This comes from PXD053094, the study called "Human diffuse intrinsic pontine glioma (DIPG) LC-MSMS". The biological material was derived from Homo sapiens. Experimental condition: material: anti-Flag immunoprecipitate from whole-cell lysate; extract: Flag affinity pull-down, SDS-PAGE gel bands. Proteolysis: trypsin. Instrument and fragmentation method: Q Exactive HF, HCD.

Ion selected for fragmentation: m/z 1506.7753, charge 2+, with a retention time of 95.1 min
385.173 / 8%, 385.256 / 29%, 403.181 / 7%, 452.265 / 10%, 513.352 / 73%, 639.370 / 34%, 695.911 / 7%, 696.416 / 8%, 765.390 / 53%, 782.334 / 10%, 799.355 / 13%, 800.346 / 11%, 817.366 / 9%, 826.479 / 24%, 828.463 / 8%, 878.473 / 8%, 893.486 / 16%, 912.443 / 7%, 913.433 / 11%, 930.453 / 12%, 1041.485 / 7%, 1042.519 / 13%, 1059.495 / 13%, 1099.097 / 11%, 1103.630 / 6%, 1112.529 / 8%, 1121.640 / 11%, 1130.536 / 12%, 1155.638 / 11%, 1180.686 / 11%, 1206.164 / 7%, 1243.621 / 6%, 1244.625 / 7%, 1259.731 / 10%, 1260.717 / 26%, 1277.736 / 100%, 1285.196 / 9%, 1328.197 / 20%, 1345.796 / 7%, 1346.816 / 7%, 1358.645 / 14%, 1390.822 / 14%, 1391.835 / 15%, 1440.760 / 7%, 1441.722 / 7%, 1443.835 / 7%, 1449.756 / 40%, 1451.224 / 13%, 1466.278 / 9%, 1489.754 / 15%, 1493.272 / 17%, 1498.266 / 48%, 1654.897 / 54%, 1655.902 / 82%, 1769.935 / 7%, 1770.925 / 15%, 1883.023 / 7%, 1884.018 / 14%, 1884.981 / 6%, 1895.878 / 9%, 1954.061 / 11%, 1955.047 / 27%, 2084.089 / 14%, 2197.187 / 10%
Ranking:
* DGNASGTTLLEALDC(triox)ILPPTRPTDKPLR, 0.40
Measured neutral mass: 3011.536 Da
Assigned peaks: y3 at 385.256, internal PPTR at 452.265, y4 at 513.352, b9-H2O at 799.355, b9-NH3 at 800.346, b9 at 817.366, y7 at 826.479, b10-H2O at 912.443, b10-NH3 at 913.433, b10 at 930.453, b11-H2O at 1041.485, b11 at 1059.495, b12-H2O at 1112.529, b12 at 1130.536, y10 at 1180.686, b13 at 1243.621, b13 13C at 1244.625, y11-H2O at 1259.731, y11-NH3 at 1260.717, y11 at 1277.736, y24++ at 1328.197, b14 at 1358.645, y12 at 1390.822, y12 13C at 1391.835, y27-NH3++ at 1440.760, parent-NH3++ at 1498.266, y14 at 1654.897, y14 13C at 1655.902, y15 at 1769.935, y15 13C at 1770.925, y16 at 1883.023, y16 13C at 1884.018, y17 at 1954.061